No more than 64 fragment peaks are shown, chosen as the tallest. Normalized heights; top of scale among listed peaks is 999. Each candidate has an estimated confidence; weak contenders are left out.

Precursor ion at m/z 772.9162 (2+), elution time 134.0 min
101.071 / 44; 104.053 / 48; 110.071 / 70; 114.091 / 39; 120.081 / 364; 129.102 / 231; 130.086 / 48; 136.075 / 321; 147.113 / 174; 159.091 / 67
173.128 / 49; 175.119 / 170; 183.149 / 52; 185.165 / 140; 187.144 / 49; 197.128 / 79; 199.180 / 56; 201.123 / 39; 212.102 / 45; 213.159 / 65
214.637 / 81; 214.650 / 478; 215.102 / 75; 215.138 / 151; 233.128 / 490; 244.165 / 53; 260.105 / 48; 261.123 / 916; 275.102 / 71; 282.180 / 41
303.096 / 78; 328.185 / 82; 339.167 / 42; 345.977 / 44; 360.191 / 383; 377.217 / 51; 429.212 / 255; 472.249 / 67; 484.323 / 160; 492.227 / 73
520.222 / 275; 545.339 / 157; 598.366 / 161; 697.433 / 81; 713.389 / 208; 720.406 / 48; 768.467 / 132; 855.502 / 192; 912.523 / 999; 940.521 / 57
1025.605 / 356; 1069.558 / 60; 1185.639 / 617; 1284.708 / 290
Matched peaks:
y1	175.119
y4	484.323
y5	598.366
y6	697.433
y7	768.467
y8	855.502
y9	912.523
y10	1025.605
y11	1185.639
y12	1284.708
b2	261.123
b3	360.191
b4	520.222
a2	233.128
a4	492.227
int. VL-CO	185.165
int. PV	197.128
int. NP	212.102
int. VL	213.159
int. VC[+57.0215]	260.105
imm. Y	136.075
Interpretation: [+26.0157]-YAVC[+57.0215]LGSAVNPVLR
How sure: probable
Monoisotopic mass: 1543.8181 Da | Matched intensity: 64% | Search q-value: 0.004 | Measured neutral mass: 1543.818 Da

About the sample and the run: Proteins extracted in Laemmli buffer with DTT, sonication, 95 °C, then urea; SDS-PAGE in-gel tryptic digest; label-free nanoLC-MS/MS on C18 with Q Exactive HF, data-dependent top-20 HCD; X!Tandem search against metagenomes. Recorded for this sample: organism: microbial mat metagenome (Epsilon- and Gammaproteobacteria); material: filamentous microbial biofilm; setting: shallow-water marine gas vent, about 3 m depth; extract: total protein, Laemmli buffer and urea, in-gel trypsin digest; method: label-free nanoLC-MS/MS, C18, Q Exactive HF, data-dependent acquisition. Peptides were produced with trypsin as the protease.